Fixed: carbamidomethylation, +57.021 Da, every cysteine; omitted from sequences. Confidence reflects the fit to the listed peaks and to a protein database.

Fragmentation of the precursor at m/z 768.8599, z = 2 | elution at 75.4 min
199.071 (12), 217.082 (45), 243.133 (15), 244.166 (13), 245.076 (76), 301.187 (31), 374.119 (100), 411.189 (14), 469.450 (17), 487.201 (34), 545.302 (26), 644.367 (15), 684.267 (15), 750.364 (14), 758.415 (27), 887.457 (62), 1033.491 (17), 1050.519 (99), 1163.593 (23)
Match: DEELYENVNQGVK (99%)
Formula: C65H101N17O26
Error: -3.3 ppm
Matched intensity: 82%
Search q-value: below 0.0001
Protein: Uncharacterized protein aq_493 (aq_493, O66783)
Location: 118-130
Neutral mass: 1535.705 Da
Peaks accounted for: b3 (374.12); y9 (1050.52); b2 (245.08); y8 (887.46); a2 (217.08); b4 (487.20); y7 (758.42); y5 (545.30); y10 (1163.59); y9-NH3 (1033.49); EL internal (243.13); y6 (644.37)

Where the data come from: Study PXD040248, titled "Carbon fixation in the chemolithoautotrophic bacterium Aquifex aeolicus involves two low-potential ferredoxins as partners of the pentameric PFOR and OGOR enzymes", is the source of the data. The sample was prepared from Aquifex aeolicus. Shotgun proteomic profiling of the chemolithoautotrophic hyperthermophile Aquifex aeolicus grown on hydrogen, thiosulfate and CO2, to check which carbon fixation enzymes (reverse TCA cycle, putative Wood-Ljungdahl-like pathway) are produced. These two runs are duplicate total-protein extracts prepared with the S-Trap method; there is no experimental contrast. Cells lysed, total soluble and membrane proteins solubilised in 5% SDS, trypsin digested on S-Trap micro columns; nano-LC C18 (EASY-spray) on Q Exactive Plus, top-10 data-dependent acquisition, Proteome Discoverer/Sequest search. The sample: strain: VF5; material: cells; medium: SME mineral medium with thiosulfate under H2/CO2; time: late exponential phase; extract: total protein extract (5% SDS), S-Trap digestion. Protein cleavage by trypsin. Fragmentation type: HCD.